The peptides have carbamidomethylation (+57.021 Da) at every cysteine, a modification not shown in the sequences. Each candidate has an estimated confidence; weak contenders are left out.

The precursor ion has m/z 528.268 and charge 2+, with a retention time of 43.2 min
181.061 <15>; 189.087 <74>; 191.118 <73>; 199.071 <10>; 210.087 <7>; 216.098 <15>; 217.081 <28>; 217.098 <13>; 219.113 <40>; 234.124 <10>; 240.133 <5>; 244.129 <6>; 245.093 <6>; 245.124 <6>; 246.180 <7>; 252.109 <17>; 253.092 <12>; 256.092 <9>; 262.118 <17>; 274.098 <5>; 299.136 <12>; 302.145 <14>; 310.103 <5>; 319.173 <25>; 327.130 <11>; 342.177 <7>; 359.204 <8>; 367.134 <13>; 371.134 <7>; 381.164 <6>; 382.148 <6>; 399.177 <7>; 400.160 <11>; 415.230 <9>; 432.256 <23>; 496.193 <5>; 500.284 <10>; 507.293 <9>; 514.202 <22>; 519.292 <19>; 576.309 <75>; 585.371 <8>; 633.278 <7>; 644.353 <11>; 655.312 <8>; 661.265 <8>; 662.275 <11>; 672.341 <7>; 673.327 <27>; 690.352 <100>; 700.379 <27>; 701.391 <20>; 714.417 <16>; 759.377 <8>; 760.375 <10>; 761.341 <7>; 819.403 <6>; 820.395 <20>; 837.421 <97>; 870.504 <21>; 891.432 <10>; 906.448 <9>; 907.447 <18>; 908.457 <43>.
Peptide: FAFNGSLGSR
Estimated probability: 99%
Modified residues: none
Elemental formula: C47H70N14O14
Monoisotopic mass: 1054.5196 Da
Intensity explained: 53%
Bonds covered: 7 of 9
From protein: Uncharacterized protein (LMXM_32_2440, E9B483)
Protein positions: 368-377
Taxon: Leishmania mexicana
Observed mass: 1054.521 Da
Residues whose order the peaks leave open: G8-R10
What each peak is:
a2 191.118
b2 219.113
internal-FN-CO 234.124
y2-NH3 245.124
internal-FN 262.118
y3-NH3 302.145
y3 319.173
y4-NH3 415.230
y4 432.256
y5 519.292
y6 576.309
y7-H2O 672.341
y7-NH3 673.327
y7 690.352
y8-H2O 819.403
y8-NH3 820.395
y8 837.421
y9-NH3 891.432
y9 908.457
Likely co-fragmented peptide: SEESGAIFDHNFVK, charge 3, m/z 527.25; its peaks: b2 217.081, y2 246.180, y4 507.293, y5 644.353, y6 759.377, y7 906.448

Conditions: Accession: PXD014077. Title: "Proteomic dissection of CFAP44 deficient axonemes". Material from Leishmania mexicana MHOM/GT/2001/U1103 was analysed. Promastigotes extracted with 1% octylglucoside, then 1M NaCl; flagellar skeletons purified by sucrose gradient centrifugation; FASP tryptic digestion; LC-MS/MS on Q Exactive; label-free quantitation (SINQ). Sample details: strain: MHOM/GT/2001/U1103 Cas9 T7; material: flagellar skeletons (axonemes) of promastigotes; genotype: parental (Cas9 T7); extract: detergent- and salt-insoluble flagellar skeleton fraction. Enzyme: trypsin. Spectra from Q Exactive, fragmentation method HCD.